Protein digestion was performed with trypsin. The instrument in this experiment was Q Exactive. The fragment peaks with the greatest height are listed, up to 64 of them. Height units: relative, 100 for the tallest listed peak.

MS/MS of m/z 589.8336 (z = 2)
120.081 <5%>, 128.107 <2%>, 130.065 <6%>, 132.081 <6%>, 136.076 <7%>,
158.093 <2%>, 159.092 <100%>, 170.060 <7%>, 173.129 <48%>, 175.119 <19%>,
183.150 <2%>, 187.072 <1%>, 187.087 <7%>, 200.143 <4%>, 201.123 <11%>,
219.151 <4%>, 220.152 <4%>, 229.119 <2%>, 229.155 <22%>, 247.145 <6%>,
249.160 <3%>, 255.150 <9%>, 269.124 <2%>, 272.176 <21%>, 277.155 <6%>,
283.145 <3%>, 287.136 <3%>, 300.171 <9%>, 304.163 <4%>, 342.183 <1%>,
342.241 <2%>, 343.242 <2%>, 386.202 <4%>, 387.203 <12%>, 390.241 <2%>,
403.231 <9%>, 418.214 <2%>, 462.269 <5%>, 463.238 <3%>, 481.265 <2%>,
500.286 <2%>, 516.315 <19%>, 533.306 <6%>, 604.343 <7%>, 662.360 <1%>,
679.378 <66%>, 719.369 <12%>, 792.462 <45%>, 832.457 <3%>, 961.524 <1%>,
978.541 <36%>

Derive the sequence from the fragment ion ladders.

Precursor m/z 589.8336 at 2+ works out to 1177.653 Da neutral mass.

The y ions, taken from the C-terminus, build up from water plus a proton (19.018):
y1 175.119: +156.101 = R
y2 304.163: +129.044 = E
y3 403.231: +99.068 = V
y4 516.315: +113.084 = L/I
y5 679.378: +163.063 = Y
y6 792.462: +113.084 = L/I
y7 978.541: +186.079 = W
The whole peptide (MH+) lies 200.12 above the last y ion, matching a mass that would fit L/I + S, or T + V

b ladder (N-terminus first), start = proton (1.007):
b2 201.123: +200.116 = a mass that would fit L/I + S, or T + V
b3 387.203: +186.080 = W
b4 500.286: +113.083 = L/I

The steps fix {200.116}WLYLVER, where a mass stands for residues that they leave open. Read L as L or I.

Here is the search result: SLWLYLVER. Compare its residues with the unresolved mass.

200.116 Da is SL, whose residues add up to 200.116.
Calculated mass 1177.650 Da; observed 1177.653 Da.

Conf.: very high, 99%
Marked peaks:
- 136.076: immonium Y
- 158.093: y1-NH3
- 159.092: immonium W
- 173.129: a2
- 175.119: y1
- 201.123: b2
- 229.119: int. VE
- 249.160: int. LY-CO
- 272.176: int. LW-CO
- 277.155: int. LY
- 287.136: y2-NH3
- 300.171: int. LW
- 304.163: y2
- 386.202: y3-NH3
- 387.203: b3
- 390.241: int. LYL
- 403.231: y3
- 463.238: int. WLY
- 481.265: y7-NH3^2+
- 500.286: b4
- 516.315: y4
- 679.378: y5
- 792.462: y6
- 961.524: y7-NH3
- 978.541: y7